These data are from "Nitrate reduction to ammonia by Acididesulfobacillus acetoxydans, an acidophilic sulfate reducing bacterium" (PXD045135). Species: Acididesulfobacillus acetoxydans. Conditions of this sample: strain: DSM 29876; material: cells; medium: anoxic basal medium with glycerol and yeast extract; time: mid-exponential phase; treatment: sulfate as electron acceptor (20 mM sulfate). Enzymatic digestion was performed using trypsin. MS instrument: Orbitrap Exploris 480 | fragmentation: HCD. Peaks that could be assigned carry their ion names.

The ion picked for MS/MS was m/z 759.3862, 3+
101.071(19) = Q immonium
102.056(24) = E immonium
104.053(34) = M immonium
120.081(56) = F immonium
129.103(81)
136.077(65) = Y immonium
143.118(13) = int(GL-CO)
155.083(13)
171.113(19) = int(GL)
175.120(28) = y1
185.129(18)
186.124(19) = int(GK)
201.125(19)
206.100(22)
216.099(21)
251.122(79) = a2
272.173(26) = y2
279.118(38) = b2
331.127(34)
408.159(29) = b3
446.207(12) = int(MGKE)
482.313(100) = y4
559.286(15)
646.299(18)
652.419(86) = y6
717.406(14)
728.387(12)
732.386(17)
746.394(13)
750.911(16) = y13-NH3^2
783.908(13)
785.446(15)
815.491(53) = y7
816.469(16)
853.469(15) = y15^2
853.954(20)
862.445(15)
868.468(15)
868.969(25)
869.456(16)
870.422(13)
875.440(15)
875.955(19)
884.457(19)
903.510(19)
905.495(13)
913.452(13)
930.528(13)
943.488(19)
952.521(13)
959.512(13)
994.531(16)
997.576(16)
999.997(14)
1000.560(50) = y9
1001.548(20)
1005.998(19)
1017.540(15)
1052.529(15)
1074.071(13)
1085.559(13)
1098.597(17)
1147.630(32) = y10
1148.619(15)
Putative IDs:
1. MFEYMGKELFGQYGLPIPR	0.99
Elemental formula: C107H158N24O27S2
Intensity explained: 51%
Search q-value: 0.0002
Source protein: Succinate--CoA ligase [ADP-forming] subunit beta (sucC, A0A8S0WFY4)
Neutral mass: 2275.137 Da